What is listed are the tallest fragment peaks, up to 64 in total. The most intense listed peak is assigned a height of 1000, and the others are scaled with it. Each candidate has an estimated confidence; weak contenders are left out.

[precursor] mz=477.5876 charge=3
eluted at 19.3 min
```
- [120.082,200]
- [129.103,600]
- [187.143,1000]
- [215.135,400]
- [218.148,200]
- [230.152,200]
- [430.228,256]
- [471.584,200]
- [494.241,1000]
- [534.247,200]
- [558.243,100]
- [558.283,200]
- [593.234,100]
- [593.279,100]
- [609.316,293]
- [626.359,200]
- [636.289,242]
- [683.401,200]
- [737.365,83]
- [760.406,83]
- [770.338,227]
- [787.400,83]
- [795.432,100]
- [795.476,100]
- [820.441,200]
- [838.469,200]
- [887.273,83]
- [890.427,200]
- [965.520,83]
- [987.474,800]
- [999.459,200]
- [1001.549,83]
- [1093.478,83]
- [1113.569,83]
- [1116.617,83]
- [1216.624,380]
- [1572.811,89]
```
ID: TLTKPPEAYPDAK - confident, 99%
Molecular formula: C65H103N15O21
Precursor mass error: -3.0 ppm
Bond coverage: 7 of 12
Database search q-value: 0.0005
Source protein: DNA polymerase (LOC101488705, A0A1S2YYF7)
Measured neutral mass: 1429.741 Da
Peak identities:
```
- [120.082,200] ?
- [129.103,600] y(1)-H2O
- [187.143,1000] a(2)
- [215.135,400] b(2)
- [218.148,200] y(2)
- [230.152,200] ?
- [430.228,256] y(4)
- [471.584,200] p-H2O+++
- [494.241,1000] y(9)++
- [534.247,200] ?
- [558.243,100] ?
- [558.283,200] y(10)++
- [593.234,100] ?
- [593.279,100] ?
- [609.316,293] ?
- [626.359,200] ?
- [636.289,242] ?
- [683.401,200] ?
- [737.365,83] ?
- [760.406,83] ?
- [770.338,227] ?
- [787.400,83] ?
- [795.432,100] ?
- [795.476,100] ?
- [820.441,200] b(8)-H2O
- [838.469,200] b(8)
- [887.273,83] ?
- [890.427,200] y(8)
- [965.520,83] ?
- [987.474,800] y(9)
- [999.459,200] ?
- [1001.549,83] b(9)
- [1093.478,83] ?
- [1113.569,83] ?
- [1116.617,83] ?
- [1216.624,380] y(11)
- [1572.811,89] ?
```

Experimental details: Source species: Cicer arietinum. Phosphoproteome study of chickpea seeds across three sequential developmental phases (nutrient synthesis, accumulation and utilization), spanning the photoheterotrophic developing seed to mature and germinating seeds. TiO2-enriched phosphopeptides from each phase were analysed in triplicate. Protease: trypsin. Acquired on TripleTOF 6600.